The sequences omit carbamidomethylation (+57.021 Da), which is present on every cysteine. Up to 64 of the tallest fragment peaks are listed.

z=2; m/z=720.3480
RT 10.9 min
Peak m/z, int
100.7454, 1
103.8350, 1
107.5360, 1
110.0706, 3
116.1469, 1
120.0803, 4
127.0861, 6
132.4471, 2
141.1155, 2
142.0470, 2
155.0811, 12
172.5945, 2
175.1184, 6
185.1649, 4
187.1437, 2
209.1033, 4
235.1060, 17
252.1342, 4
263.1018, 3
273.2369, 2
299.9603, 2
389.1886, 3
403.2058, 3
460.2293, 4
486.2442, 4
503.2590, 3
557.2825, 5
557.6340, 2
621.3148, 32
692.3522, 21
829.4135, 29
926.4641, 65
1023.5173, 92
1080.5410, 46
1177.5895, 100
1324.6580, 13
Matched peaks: y1 +R = 175.12; y5 = 621.31; y6 +A = 692.35; y7 +H = 829.41; y8 +P = 926.46; y9 +P = 1023.52; y10 +G = 1080.54; y11 +P = 1177.59; y12 +F = 1324.66; b2 +DF = 263.10; a2 = 235.11; PG-CO internal = 127.09; PG internal = 155.08; HA internal = 209.10; PGP internal = 252.13; PPHA internal = 403.21; PGPPH internal = 486.24; PGPPHA internal = 557.28; imm H = 110.07; imm F = 120.08
Assignment: DFPGPPHAPFAMR
Reliability: confident, 99%
Chemical formula: C67H94N18O16S; Precursor error: -0.1 ppm; Intensity explained: 93%; Cleavages seen: 9 of 12; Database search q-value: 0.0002; Neutral mass: 1438.681 Da; Residues the ladder does not order: P9-M12

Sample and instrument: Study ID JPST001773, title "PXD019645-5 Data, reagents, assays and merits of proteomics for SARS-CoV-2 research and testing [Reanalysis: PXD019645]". Digested with trypsin. MS/MS acquired on Orbitrap Fusion Lumos.